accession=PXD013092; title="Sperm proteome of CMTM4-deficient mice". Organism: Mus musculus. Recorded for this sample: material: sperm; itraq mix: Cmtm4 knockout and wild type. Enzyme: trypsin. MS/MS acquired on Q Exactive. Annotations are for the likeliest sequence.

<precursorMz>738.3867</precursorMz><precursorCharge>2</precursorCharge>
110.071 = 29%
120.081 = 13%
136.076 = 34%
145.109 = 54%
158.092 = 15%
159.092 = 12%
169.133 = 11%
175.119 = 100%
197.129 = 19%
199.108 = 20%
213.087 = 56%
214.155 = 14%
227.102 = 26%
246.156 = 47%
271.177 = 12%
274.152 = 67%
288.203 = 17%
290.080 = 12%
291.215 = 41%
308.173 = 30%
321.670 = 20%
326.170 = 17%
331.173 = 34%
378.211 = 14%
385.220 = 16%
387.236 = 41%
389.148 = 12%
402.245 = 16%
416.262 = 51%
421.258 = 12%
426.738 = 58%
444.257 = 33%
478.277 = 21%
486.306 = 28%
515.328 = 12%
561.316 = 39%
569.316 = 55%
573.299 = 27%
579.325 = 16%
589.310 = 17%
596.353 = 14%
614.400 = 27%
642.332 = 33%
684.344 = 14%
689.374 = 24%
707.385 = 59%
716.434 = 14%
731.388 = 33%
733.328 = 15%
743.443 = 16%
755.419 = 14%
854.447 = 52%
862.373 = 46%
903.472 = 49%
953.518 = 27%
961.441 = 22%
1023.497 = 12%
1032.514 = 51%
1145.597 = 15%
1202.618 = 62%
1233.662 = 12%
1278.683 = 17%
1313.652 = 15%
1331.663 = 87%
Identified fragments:
175.119 → y1+ +R
288.203 → y2+ +L
402.245 → y3+ +N
515.328 → y4+ +I
614.400 → y5+ +V
743.443 → y6+ +E
903.472 → y7+ +C[+57.0215]
1032.514 → y8+ +E
1145.597 → y9+ +I
1202.618 → y10+ +G
274.152 → b1+ +[+144.1021]-E
331.173 → b2+ +G
444.257 → b3+ +I
573.299 → b4+ +E
733.328 → b5+ +C[+57.0215]
862.373 → b6+ +E
961.441 → b7+ +V
158.092 → y1-NH3+
271.177 → y2-NH3+
385.220 → y3-NH3+
246.156 → a1+
416.262 → a3+
389.148 → internal C[+57.0215]EV
145.109 → cleaved tag
Shortlist:
- [+144.1021]-EGIEC[+57.0215]EVINLR, probability 99%
PTMs: an iTRAQ 4-plex tag on the N-terminus and carbamidomethylation on C5
Chemical formula: C59[13C]3H106N17[15N]O21S
Calculated monoisotopic mass: 1474.7572 Da
Precursor error: +1.1 ppm
Bond coverage: 10 of 10
Source protein: Pyruvate dehydrogenase E1 component subunit beta, mitochondrial (Pdhb, Q9D051)
Protein positions: 259-269
Taxon: Mus musculus
Order not shown by the fragments: none